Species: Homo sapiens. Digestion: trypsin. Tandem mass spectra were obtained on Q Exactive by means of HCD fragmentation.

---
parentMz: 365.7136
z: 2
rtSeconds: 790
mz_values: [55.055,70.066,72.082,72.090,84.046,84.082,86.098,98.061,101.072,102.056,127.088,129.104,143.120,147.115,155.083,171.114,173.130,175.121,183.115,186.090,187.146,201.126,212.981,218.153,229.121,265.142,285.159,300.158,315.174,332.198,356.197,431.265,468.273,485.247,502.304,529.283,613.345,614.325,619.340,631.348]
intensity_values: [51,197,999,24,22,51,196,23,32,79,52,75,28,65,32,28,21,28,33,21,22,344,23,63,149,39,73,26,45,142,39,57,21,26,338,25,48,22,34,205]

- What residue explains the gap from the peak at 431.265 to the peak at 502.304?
  Spacing 71.039 -> alanine (A), residue mass 71.037.

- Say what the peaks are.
  147.115  y1+
218.153  y2+
332.198  y3+
431.265  y4+
502.304  y5+
631.348  y6+
229.121  b2+
300.158  b3+
129.104  y1-H2O+
315.174  y3-NH3+
613.345  y6-H2O+
614.325  y6-NH3+
201.126  a2+
143.120  internal-AV-CO
171.114  internal-AV
186.090  internal-NA
285.159  internal-AVN
356.197  internal-AVNA
72.082  imm. V
84.046  imm. E-H2O
84.082  imm. K-NH3
102.056  imm. E

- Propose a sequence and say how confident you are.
  VEAVNAK
How sure: very high, 99%

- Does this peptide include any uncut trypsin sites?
  There are none.

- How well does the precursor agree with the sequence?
  Against the calculated m/z of 365.7083, the error is +14.4 ppm.

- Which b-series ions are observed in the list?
  b2 and b3.